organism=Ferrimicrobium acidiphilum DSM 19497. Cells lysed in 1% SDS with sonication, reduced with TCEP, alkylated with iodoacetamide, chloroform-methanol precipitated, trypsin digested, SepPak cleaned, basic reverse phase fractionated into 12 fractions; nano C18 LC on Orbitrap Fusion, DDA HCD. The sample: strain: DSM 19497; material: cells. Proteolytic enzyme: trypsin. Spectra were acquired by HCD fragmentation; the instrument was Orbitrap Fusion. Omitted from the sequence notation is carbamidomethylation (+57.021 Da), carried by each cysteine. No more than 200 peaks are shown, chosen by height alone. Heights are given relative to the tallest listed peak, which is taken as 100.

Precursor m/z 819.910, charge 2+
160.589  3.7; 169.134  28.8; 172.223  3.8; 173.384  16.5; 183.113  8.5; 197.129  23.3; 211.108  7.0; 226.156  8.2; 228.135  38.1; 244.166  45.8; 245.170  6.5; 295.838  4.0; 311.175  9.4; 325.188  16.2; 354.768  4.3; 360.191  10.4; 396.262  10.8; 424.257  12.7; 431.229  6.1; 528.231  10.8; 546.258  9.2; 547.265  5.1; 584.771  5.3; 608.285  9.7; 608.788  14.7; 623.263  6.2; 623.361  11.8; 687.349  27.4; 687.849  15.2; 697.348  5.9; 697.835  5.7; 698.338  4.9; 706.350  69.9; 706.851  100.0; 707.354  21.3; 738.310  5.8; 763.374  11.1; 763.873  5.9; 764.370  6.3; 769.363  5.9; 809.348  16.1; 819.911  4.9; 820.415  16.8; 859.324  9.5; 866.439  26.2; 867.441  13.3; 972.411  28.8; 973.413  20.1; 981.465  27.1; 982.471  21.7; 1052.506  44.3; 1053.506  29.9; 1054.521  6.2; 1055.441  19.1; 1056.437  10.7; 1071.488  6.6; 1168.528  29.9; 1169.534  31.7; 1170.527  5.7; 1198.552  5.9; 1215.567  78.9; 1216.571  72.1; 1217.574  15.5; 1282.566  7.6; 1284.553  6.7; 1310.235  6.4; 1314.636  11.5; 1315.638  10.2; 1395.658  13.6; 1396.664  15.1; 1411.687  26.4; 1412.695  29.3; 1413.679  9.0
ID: INPVYADGADHEIPK
Est. probability: 99%
Close rivals: none
Mods: none
Chemical formula: C73H111N19O24
Theoretical neutral mass: 1637.8049 Da
Cleavages seen: 9 of 14
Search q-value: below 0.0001
Taxon: Ferrimicrobium acidiphilum
Precursor neutral mass: 1637.805 Da
Residues whose order the peaks leave open: G8-E12, P14-K15
Fragment matches:
244.166: y2
866.439: y8
981.465: y9
1052.506: y10
1215.567: y11
608.285: y11^2+
1314.636: y12
1411.687: y13
706.350: y13^2+
763.374: y14^2+
228.135: b2
325.188: b3
424.257: b4
1282.566: b12
1395.658: b13
226.156: y2-18
1198.552: y11-17
697.348: y13-18^2+
697.835: y13-17^2+
211.108: b2-17
396.262: a4
819.911: precursor^2+
169.134: internal-PV-28
197.129: internal-PV
311.175: internal-NPV
360.191: internal-PVY
431.229: internal-PVYA
546.258: internal-PVYAD
245.170: y2 13C
547.265: internal-PVYAD 13C
698.338: y13-17^2+ 13C
706.851: y13^2+ 13C
707.354: y13^2+ 13C2
763.873: y14^2+ 13C
764.370: y14^2+ 13C2
867.441: y8 13C
982.471: y9 13C
1053.506: y10 13C
1216.571: y11 13C
1217.574: y11 13C2
1315.638: y12 13C
1396.664: b13 13C
1412.695: y13 13C